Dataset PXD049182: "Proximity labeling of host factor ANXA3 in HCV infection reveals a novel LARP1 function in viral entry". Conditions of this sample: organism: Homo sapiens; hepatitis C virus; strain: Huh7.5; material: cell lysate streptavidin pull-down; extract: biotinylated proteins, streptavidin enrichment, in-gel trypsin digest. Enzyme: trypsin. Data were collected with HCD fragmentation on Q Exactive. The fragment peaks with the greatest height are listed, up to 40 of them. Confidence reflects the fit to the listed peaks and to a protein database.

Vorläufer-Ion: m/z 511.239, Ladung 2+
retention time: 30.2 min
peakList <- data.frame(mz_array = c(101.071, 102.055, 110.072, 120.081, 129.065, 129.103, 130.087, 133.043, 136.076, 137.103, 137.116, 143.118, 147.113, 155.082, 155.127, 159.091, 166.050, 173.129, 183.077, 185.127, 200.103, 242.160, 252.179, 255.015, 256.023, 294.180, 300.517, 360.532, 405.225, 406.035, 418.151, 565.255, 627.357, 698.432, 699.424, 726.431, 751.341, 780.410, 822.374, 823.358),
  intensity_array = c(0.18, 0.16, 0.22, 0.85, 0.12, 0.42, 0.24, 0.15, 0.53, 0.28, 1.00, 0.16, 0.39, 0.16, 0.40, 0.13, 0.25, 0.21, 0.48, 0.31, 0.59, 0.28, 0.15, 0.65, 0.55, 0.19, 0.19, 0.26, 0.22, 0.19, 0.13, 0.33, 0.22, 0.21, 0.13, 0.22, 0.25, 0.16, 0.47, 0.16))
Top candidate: AQAWC[Carbamidomethyl]YSK[Label:13C(6)15N(2)] (prob. 99%)
Chemical formula: C39[13C]6H64N10[15N]2O13S | Explained intensity: 41% | Bonds covered: 6 of 7 | Observed mass: 1020.463 Da
Interpreted peaks:
155.127 y1
242.160 y2
405.225 y3
565.255 y4
751.341 y5
822.374 y6
200.103 b2
137.116 y1-H2O
183.077 b2-NH3
101.071 Q immonium
133.043 C(cam) immonium
136.076 Y immonium
159.091 W immonium